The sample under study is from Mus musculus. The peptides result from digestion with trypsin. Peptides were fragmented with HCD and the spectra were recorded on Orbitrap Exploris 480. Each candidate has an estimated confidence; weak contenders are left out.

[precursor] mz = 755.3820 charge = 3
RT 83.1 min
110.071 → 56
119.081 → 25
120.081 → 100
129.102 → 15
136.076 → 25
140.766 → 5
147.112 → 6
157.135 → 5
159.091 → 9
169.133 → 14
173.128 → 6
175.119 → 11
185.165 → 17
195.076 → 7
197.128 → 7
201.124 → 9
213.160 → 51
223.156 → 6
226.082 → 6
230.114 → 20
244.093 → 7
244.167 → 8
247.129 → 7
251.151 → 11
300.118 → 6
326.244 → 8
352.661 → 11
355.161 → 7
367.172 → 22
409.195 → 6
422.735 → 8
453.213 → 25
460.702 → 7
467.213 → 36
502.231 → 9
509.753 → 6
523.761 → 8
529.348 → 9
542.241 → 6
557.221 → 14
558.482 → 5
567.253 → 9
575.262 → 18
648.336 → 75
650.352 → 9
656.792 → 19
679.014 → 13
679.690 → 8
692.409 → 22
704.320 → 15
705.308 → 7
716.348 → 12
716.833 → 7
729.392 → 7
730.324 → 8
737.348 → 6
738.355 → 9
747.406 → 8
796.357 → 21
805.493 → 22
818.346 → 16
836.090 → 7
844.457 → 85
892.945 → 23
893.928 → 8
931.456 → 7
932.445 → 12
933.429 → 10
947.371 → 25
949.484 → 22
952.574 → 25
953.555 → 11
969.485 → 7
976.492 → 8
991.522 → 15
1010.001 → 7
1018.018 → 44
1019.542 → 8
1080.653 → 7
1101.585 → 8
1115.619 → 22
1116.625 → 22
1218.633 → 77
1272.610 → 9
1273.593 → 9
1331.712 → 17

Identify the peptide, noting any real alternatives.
{"TQHLSNDHICYFLYQILR": 0.99}

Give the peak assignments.
* 110.071 = immonium H
* 120.081 = immonium F
* 136.076 = immonium Y
* 173.128 = int. LS-CO
* 175.119 = y1
* 201.124 = int. LS
* 223.156 = int. HL-CO
* 230.114 = b2
* 251.151 = int. HL
* 367.172 = b3
* 467.213 = b8++
* 523.761 = b9++
* 529.348 = y4
* 575.262 = b10++
* 656.792 = b11++
* 679.014 = y16+++
* 692.409 = y5
* 730.324 = b12++
* 796.357 = b7
* 805.493 = y6
* 892.945 = y14++
* 933.429 = b8
* 949.484 = y15++
* 952.574 = y7
* 1018.018 = y16++
* 1115.619 = y8
* 1116.625 = y8 M+1
* 1218.633 = y9
* 1331.712 = y10